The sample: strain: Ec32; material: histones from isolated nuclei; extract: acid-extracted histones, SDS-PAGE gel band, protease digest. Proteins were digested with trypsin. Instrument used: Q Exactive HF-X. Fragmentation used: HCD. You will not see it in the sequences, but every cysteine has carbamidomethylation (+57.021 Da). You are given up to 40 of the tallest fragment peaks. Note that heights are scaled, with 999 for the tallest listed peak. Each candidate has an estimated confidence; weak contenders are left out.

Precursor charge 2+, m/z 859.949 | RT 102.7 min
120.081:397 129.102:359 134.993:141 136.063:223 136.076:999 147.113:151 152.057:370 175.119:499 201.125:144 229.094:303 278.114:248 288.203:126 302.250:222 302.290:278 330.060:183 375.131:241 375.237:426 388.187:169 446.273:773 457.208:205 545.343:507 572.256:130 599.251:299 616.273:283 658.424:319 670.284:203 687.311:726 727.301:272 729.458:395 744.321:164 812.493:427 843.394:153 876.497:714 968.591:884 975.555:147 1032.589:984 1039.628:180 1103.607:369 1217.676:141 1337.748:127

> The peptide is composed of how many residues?
Its length is 16 residues.

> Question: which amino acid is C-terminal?
Arginine [R].

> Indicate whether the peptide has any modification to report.
Yes, the peptide has cyclisation to pyroglutamate on the N-terminus and oxidation on M9.

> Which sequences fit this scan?
(-17.03)-QLYNNAGVM(+15.99)ALVASLR 0.99

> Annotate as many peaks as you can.
immonium Y: 136.076
y1: 175.119
SL internal: 201.125
NN internal: 229.094
YN internal: 278.114
y2: 288.203
y3: 375.237
b3: 388.187
y4: 446.273
y5: 545.343
b5-NH3: 599.251
b5: 616.273
y6: 658.424
b6-NH3: 670.284
b6: 687.311
b7-NH3: 727.301
y7: 729.458
b8: 843.394
y8: 876.497
y10-CH4SO: 968.591
y9: 975.555
y10: 1032.589
y11-CH4SO: 1039.628
y12: 1217.676

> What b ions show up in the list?
b3, b5, b6 and b8.